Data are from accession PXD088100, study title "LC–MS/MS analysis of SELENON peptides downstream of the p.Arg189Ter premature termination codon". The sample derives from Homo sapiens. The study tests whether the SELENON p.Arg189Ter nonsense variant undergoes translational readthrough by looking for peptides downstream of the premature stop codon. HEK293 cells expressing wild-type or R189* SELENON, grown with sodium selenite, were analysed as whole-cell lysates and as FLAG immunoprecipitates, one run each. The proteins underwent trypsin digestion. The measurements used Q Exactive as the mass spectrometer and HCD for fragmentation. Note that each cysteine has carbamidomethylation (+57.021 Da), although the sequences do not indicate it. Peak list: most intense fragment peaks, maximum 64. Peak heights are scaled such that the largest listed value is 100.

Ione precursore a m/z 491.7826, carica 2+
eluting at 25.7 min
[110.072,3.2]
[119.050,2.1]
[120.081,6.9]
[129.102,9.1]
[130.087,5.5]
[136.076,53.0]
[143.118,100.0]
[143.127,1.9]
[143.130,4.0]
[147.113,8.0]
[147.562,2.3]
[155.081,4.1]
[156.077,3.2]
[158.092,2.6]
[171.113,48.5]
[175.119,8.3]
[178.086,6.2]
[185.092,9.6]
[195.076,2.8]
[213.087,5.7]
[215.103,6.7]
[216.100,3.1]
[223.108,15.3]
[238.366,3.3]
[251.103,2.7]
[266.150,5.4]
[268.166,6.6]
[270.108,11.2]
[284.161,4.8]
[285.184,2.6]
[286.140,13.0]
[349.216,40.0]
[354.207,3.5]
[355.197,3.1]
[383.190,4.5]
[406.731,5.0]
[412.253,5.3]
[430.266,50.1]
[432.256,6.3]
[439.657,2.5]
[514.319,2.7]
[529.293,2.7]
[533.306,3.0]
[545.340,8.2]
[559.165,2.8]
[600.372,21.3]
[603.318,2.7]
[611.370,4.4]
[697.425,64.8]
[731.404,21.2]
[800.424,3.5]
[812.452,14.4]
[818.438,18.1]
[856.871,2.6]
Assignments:
- y(1) +K, 147.11
- y(4) +PSV, 430.27
- y(6) +GL, 600.37
- y(7) +P, 697.43
- y(7)^2, 349.22
- y(8) +D, 812.45
- y(8)^2, 406.73
- b(2) +AV, 171.11
- b(3) +D, 286.14
- b(4) +P, 383.19
- y(1)-H2O, 129.10
- y(1)-NH3, 130.09
- y(4)-H2O, 412.25
- b(9)-H2O, 818.44
- a(2), 143.12
- a(4), 355.20
- internal-PG, 155.08
- internal-PS, 185.09
- internal-DP, 213.09
- internal-VD, 215.10
- internal-PSV-H2O, 266.15
- internal-PGL, 268.17
- internal-DPG, 270.11
- internal-PSV, 284.16
Plausible peptides:
  AVDPGLPSVK (confidence 0.99)
Modifications: none
Formula: C44H75N11O14
Precursor error: +1.2 ppm
Bonds covered: 5 of 9
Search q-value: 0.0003
Precursor neutral mass: 981.551 Da